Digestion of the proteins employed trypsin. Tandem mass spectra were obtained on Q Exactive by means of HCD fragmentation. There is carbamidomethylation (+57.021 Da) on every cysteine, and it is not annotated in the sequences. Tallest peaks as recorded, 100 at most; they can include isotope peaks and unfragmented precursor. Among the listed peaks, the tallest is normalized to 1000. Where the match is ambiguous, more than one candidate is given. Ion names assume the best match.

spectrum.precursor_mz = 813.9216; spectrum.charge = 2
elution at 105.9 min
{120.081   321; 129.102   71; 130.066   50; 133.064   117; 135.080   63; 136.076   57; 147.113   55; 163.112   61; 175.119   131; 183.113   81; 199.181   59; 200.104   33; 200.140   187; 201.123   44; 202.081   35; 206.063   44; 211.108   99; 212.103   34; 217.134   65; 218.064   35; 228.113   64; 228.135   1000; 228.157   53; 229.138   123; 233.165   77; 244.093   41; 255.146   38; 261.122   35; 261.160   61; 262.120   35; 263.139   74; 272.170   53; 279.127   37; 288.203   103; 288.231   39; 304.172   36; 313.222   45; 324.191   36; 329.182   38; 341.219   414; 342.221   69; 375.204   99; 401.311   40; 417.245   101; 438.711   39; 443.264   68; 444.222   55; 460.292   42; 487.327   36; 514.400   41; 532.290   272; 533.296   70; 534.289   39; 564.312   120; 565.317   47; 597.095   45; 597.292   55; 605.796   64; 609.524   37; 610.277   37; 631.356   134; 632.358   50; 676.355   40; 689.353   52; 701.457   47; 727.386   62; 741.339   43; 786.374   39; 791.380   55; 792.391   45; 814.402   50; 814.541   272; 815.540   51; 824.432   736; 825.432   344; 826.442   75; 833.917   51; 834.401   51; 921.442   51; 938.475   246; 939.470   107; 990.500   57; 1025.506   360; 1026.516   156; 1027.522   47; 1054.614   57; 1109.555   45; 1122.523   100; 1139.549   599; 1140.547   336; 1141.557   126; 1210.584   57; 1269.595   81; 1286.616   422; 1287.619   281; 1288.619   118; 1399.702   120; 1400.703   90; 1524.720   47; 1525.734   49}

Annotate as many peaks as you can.
120.081 = imm(F) | 136.076 = imm(Y) | 175.119 = y1 | 200.140 = a2 | 202.081 = int. NS | 211.108 = b2-NH3 | 212.103 = int. NP | 228.135 = b2 | 229.138 = b2 13C | 233.165 = int. LF-CO | 261.122 = int. PY | 261.160 = int. LF | 262.120 = int. FN | 288.203 = y2 | 313.222 = a3 | 324.191 = b3-NH3 | 341.219 = b3 | 342.221 = b3 13C | 375.204 = int. NLF | 417.245 = y3 | 564.312 = y4 | 565.317 = y4 13C | 786.374 = b7-NH3 | 824.432 = y6 | 825.432 = y6 13C | 826.442 = y6 13C2 | 921.442 = y7-NH3 | 938.475 = y7 | 939.470 = y7 13C | 1025.506 = y8 | 1026.516 = y8 13C | 1027.522 = y8 13C2 | 1122.523 = y9-NH3 | 1139.549 = y9 | 1140.547 = y9 13C | 1141.557 = y9 13C2 | 1210.584 = b10 | 1269.595 = y10-NH3 | 1286.616 = y10 | 1287.619 = y10 13C | 1288.619 = y10 13C2 | 1399.702 = y11 | 1400.703 = y11 13C

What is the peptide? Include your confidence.
LNLFNSNPYFELR - 99%